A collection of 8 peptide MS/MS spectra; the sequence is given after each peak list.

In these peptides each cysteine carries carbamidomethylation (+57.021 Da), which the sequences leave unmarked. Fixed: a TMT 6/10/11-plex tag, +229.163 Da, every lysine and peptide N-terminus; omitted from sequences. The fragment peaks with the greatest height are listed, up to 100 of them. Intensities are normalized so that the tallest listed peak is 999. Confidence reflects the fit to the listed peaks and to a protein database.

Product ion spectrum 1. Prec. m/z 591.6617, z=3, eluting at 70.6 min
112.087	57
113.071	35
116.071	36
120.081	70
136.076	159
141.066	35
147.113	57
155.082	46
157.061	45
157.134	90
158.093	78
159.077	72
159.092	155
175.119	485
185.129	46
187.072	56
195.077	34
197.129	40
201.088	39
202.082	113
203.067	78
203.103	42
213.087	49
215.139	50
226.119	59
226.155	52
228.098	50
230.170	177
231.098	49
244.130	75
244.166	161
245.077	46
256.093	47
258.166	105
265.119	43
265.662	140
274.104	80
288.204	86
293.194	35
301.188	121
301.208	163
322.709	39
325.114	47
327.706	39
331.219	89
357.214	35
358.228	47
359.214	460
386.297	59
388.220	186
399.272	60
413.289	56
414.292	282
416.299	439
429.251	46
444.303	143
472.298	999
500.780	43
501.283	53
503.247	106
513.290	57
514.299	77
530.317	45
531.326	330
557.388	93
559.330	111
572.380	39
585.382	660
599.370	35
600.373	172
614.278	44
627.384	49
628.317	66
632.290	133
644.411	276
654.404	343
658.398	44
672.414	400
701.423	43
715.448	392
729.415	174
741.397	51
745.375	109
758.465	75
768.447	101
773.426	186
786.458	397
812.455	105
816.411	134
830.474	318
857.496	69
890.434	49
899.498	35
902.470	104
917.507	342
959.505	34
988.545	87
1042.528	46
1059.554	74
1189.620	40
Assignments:
m/z 472.298: b2
m/z 175.119: y1
m/z 359.214: b1
m/z 773.426: b5
m/z 230.170: cleaved tag
m/z 444.303: a2
m/z 265.662: y4++
m/z 559.330: b3
m/z 902.470: b6
m/z 331.219: y2
m/z 158.093: y1-NH3
m/z 628.317: y5-NH3
m/z 112.087: Imm-R-NH3
m/z 513.290: y4-NH3
m/z 501.283: y8++ M+1
m/z 741.397: y6-NH3
m/z 530.317: y4
m/z 658.398: b4
m/z 500.780: y8++
Peptide: EISVDEILDAQRR (confidence 0.99)
Residues the ladder does not order: I7-D9, A10-Q11

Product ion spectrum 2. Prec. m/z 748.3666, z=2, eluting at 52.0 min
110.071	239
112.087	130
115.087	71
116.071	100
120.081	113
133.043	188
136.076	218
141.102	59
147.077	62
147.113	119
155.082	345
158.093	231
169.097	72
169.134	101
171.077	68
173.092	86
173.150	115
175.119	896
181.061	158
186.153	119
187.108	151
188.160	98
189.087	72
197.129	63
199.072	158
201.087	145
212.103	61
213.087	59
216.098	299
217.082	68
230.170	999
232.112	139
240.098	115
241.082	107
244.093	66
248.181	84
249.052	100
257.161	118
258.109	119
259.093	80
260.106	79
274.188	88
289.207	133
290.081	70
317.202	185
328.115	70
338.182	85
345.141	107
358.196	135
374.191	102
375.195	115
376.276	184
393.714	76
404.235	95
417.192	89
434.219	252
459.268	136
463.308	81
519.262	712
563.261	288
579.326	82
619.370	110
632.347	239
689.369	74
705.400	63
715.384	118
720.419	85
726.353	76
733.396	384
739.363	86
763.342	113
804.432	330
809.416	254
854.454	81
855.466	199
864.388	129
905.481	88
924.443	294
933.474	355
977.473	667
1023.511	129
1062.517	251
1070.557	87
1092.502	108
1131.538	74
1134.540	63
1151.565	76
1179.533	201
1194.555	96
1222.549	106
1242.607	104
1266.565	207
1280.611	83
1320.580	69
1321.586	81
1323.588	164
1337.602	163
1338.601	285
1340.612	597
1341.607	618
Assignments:
m/z 230.170: cleaved tag
m/z 175.119: y1
m/z 519.262: b3
m/z 977.473: y8
m/z 733.396: b5
m/z 933.474: b7
m/z 804.432: b6
m/z 563.261: y4
m/z 434.219: y3
m/z 1062.517: b8
m/z 632.347: b4
m/z 158.093: y1-NH3
m/z 1179.533: y10
m/z 133.043: Imm-C(cam)
m/z 317.202: b1
m/z 289.207: a1
m/z 112.087: Imm-R-NH3
m/z 864.388: y7
m/z 257.161: y2-NH3
m/z 715.384: b5-H2O
m/z 763.342: y6
m/z 1092.502: y9
m/z 1222.549: b9
m/z 1194.555: a9
m/z 404.235: b2
m/z 417.192: y3-NH3
m/z 274.188: y2
m/z 905.481: a7
m/z 739.363: precursor-H2O++
m/z 705.400: a5
Peptide: SSDLTAEECVR (confidence 0.99)
Species: Drosophila melanogaster
Residues the ladder does not order: none

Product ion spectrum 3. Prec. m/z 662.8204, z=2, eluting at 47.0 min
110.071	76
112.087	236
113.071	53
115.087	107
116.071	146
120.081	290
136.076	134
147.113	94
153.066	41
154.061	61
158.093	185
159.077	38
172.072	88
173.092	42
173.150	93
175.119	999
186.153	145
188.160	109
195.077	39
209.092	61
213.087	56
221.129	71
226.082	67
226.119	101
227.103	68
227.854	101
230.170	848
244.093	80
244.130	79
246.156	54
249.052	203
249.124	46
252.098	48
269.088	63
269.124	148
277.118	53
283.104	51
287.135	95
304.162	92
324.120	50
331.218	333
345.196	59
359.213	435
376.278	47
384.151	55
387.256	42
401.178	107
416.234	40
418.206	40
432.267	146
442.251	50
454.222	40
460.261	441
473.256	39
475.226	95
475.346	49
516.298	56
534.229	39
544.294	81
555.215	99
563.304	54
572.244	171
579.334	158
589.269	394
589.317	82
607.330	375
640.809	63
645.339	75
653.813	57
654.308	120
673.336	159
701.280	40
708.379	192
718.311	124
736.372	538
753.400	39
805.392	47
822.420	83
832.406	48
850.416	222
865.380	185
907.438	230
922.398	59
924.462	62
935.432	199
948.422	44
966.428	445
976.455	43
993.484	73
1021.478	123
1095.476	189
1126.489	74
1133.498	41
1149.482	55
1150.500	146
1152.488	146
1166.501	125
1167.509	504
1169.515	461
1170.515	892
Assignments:
m/z 175.119: y1
m/z 230.170: cleaved tag
m/z 736.372: b4
m/z 966.428: y8
m/z 460.261: b2
m/z 359.213: b1
m/z 589.269: y5
m/z 607.330: b3
m/z 331.218: a1
m/z 120.081: Imm-F
m/z 112.087: Imm-R-NH3
m/z 907.438: b6
m/z 850.416: b5
m/z 708.379: a4
m/z 865.380: y7
m/z 158.093: y1-NH3
m/z 572.244: y5-NH3
m/z 579.334: a3
m/z 432.267: a2
m/z 718.311: y6
m/z 1021.478: b7
m/z 654.308: precursor-NH3++
m/z 401.178: y3-NH3
m/z 287.135: y2-NH3
m/z 475.226: y4
m/z 304.162: y2
m/z 172.072: int NG
m/z 822.420: a5
m/z 589.317: b3-H2O
m/z 244.093: int EN
m/z 993.484: a7
m/z 221.129: int TF-CO
m/z 226.082: int EN-H2O
m/z 653.813: precursor-H2O++
m/z 277.118: int FE
m/z 442.251: b2-H2O
m/z 832.406: b5-H2O
m/z 249.124: int TF
m/z 948.422: y8-H2O
m/z 1133.498: b8-NH3
m/z 701.280: y6-NH3
m/z 418.206: y3
Peptide: ETFENGNER (confidence 0.99)
Species: Drosophila melanogaster
Residues the ladder does not order: none

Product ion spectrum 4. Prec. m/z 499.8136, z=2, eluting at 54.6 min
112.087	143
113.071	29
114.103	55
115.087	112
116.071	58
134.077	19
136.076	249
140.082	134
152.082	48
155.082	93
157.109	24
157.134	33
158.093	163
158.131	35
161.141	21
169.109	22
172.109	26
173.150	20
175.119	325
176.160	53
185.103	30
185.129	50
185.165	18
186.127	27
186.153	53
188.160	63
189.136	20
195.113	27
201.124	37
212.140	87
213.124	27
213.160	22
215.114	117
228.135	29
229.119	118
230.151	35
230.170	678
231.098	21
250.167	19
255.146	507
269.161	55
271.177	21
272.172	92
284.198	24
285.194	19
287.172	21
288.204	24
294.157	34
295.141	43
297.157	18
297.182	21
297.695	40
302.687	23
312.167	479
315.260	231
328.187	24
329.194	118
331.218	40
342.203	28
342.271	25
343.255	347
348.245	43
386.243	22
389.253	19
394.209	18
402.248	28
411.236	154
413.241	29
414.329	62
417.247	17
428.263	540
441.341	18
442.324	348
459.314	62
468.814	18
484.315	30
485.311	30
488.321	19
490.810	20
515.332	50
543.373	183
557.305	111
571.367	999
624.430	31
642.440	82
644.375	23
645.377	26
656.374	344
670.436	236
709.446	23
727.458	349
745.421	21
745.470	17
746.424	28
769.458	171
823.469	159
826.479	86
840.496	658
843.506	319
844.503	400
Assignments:
m/z 571.367: b3
m/z 230.170: cleaved tag
m/z 428.263: y4
m/z 255.146: y2-NH3
m/z 312.167: y3-NH3
m/z 727.458: b5
m/z 442.324: b2
m/z 343.255: b1
m/z 656.374: y6
m/z 175.119: y1
m/z 670.436: b4
m/z 315.260: a1
m/z 543.373: a3
m/z 158.093: y1-NH3
m/z 411.236: y4-NH3
m/z 112.087: Imm-R-NH3
m/z 229.119: int VE
m/z 329.194: y3
m/z 557.305: y5
m/z 155.082: int GP
m/z 272.172: y2
m/z 642.440: a4
m/z 414.329: a2
m/z 201.124: int VE-CO
m/z 328.187: int VEV
m/z 157.109: y1-H2O
m/z 709.446: b5-H2O
m/z 490.810: precursor-H2O++
Peptide: IVEVGPR (confidence 0.99)
Residues the ladder does not order: none

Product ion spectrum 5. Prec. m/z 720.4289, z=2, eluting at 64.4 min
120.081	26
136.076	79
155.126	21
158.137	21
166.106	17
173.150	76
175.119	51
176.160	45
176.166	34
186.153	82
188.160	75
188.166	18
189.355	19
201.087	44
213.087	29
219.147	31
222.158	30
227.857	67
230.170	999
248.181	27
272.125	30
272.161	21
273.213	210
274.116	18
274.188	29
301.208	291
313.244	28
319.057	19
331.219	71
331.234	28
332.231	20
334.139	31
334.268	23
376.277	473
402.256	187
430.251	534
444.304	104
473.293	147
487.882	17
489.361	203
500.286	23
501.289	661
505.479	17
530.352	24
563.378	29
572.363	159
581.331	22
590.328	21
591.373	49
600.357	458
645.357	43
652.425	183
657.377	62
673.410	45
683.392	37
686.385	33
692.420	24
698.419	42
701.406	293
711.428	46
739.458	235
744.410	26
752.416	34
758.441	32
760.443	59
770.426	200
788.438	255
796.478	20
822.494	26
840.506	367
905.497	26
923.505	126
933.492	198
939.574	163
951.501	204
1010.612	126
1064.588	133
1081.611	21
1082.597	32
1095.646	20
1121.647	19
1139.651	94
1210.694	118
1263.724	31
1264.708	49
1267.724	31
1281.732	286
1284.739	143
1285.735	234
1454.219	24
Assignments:
m/z 230.170: cleaved tag
m/z 501.289: b3
m/z 430.251: b2
m/z 376.277: y1
m/z 600.357: b4
m/z 840.506: y5
m/z 701.406: b5
m/z 301.208: b1
m/z 788.438: b6
m/z 739.458: y4
m/z 273.213: a1
m/z 951.501: b7
m/z 489.361: y2
m/z 770.426: b6-H2O
m/z 933.492: b7-H2O
m/z 402.256: a2
m/z 652.425: y3
m/z 939.574: y6
m/z 572.363: a4
m/z 473.293: a3
m/z 1064.588: b8
m/z 923.505: a7
m/z 1010.612: y7
m/z 1139.651: y8
m/z 136.076: Imm-Y
m/z 760.443: a6
m/z 711.428: precursor-H2O++
m/z 673.410: a5
m/z 201.087: int EA
m/z 683.392: b5-H2O
m/z 822.494: y5-H2O
m/z 272.161: int AVT
m/z 1121.647: y8-H2O
Peptide: AEAVTSYLK (confidence 0.99)
Species: Drosophila melanogaster
Residues the ladder does not order: none

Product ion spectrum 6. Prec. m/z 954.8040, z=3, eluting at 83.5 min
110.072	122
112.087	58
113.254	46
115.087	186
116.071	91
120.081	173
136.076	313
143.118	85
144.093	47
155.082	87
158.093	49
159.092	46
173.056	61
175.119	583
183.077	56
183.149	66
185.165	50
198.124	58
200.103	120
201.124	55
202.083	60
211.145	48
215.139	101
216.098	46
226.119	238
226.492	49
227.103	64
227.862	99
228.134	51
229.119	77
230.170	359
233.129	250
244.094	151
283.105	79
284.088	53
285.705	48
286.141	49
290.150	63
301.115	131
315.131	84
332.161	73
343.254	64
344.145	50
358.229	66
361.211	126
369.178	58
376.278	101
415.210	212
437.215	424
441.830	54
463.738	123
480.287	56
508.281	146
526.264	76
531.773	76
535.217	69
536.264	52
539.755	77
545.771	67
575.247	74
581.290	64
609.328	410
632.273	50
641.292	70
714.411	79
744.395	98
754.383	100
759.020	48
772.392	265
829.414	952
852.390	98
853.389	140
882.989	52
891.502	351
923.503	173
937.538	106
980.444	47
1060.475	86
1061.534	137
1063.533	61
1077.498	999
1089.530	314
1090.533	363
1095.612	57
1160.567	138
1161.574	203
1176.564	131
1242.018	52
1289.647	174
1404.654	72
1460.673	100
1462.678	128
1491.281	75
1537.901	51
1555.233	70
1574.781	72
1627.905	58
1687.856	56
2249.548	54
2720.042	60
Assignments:
m/z 1077.498: y9
m/z 829.414: b5
m/z 175.119: y1
m/z 437.215: y3
m/z 609.328: b3
m/z 1090.533: b7 M+1
m/z 230.170: cleaved tag
m/z 1089.530: b7
m/z 136.076: Imm-Y
m/z 772.392: b4
m/z 226.119: int PQ
m/z 1289.647: y11
m/z 120.081: Imm-F
m/z 244.094: int QD
m/z 508.281: b2
m/z 1160.567: b8
m/z 1061.534: a7
m/z 1176.564: y10
m/z 301.115: int QDG
m/z 361.211: b1
m/z 200.103: int AQ
m/z 754.383: b4-H2O
m/z 1460.673: b11
m/z 744.395: a4
m/z 852.390: y7
m/z 155.082: int GP
m/z 1060.475: y9-NH3
m/z 315.131: int AQD
m/z 526.264: int PQSNV
m/z 575.247: int PYAQD
m/z 332.161: int PYA
m/z 1574.781: y14
m/z 641.292: int PQSNVD
m/z 535.217: y4-NH3
m/z 290.150: y2
m/z 173.056: int DG
m/z 202.083: int SN
m/z 112.087: Imm-R-NH3
m/z 198.124: int PQ-CO
m/z 480.287: a2
m/z 632.273: int PYAQDG
m/z 286.141: int DGI
m/z 158.093: y1-NH3
m/z 980.444: y8
m/z 216.098: int QS
Peptide: MFTYGPYAQDGILVPQSNVDFDR (confidence 0.99)
Residues the ladder does not order: P6-Y7, D10-G11, S17-D20

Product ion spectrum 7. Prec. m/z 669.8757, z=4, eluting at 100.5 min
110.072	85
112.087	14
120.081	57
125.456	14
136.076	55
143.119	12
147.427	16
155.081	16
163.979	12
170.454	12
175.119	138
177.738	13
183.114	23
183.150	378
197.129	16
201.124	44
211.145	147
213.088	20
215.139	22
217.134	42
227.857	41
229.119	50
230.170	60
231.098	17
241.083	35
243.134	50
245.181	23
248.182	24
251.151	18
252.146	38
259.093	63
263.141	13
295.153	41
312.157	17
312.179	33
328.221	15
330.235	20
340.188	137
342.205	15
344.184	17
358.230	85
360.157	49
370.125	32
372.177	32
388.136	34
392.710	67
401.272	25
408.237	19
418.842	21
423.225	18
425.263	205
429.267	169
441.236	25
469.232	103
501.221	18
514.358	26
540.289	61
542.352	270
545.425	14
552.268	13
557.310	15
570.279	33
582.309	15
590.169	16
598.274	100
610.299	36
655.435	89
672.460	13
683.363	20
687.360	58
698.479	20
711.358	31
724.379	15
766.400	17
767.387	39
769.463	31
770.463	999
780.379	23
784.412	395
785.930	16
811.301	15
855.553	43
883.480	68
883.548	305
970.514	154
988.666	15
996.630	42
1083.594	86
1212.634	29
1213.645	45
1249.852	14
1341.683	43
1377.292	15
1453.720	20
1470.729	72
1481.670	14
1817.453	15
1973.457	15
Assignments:
m/z 770.463: b5
m/z 784.412: y6
m/z 183.150: int IP-CO
m/z 883.548: b6
m/z 542.352: b3
m/z 425.263: y3
m/z 429.267: b2
m/z 970.514: y8
m/z 211.145: int IP
m/z 175.119: y1
m/z 340.188: int PIE
m/z 469.232: int PIEE
m/z 598.274: int PIEEE
m/z 655.435: b4
m/z 1083.594: y9
m/z 358.230: b1
m/z 110.072: Imm-H
m/z 1470.729: y12
m/z 883.480: y7
m/z 392.710: y6++
m/z 259.093: int EE
m/z 540.289: y4
m/z 230.170: cleaved tag
m/z 687.360: y5
m/z 120.081: Imm-F
m/z 229.119: int LD
m/z 243.134: int IE
m/z 360.157: int PFD
m/z 201.124: int LS
m/z 1341.683: y11
m/z 855.553: a6
m/z 996.630: b7
m/z 295.153: y2-NH3
m/z 767.387: y6-NH3
m/z 610.299: int PFDLH
m/z 241.083: int EE-H2O
m/z 388.136: int EEE
m/z 312.179: y2
m/z 370.125: int EEE-H2O
m/z 372.177: int IEE
m/z 711.358: int PIEEEL
m/z 1212.634: y10
m/z 514.358: a3
m/z 401.272: a2
m/z 183.114: int LS-H2O
m/z 215.139: int IE-CO
m/z 330.235: a1
m/z 408.237: y3-NH3
m/z 251.151: int LH
m/z 501.221: int IEEE
m/z 766.400: y6-H2O
m/z 231.098: int EE-CO
m/z 344.184: y5++
m/z 197.129: int VP
m/z 342.205: int LLD
m/z 112.087: Imm-R-NH3
Peptide: QALLDLIPIEEELSVPFDLHR (confidence 0.99)
Species: Drosophila melanogaster
Residues the ladder does not order: P8-I9

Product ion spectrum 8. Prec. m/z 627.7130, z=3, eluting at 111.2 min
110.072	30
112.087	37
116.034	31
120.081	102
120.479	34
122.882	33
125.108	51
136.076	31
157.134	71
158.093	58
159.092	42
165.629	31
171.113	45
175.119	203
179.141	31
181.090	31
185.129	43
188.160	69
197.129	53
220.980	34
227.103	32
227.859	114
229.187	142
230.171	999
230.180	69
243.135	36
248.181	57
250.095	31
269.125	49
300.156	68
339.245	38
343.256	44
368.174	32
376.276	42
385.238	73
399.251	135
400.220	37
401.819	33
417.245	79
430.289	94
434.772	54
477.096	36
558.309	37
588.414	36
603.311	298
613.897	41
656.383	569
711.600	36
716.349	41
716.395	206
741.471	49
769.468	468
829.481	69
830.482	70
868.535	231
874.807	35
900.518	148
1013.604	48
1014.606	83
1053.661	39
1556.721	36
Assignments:
m/z 230.171: cleaved tag
m/z 656.383: b4
m/z 769.468: b5
m/z 603.311: y5
m/z 868.535: b6
m/z 716.395: y6
m/z 175.119: y1
m/z 900.518: y8
m/z 430.289: b2
m/z 417.245: y3
m/z 157.134: int LA-CO
m/z 830.482: y7 M+1
m/z 829.481: y7
m/z 300.156: int LGE
m/z 158.093: y1-NH3
m/z 741.471: a5
m/z 1013.604: y9
m/z 171.113: int LG
m/z 343.256: b1
m/z 185.129: int LA
m/z 400.220: y3-NH3
m/z 112.087: Imm-R-NH3
m/z 243.135: int EL
m/z 227.103: int PE
Peptide: LSPELVLAILGELER (confidence 0.99)
Species: Drosophila melanogaster
Residues the ladder does not order: P3-E4, G11-E12, L13-E14

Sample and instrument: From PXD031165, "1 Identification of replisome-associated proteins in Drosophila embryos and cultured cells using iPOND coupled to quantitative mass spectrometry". Taxonomy: Drosophila melanogaster. The sample: extract: iPOND streptavidin pull-down of EdU-labelled nascent chromatin; multiplexed conditions: EdU pulse and thymidine chase replicates. Protease used: trypsin. For these spectra the fragmentation method was HCD.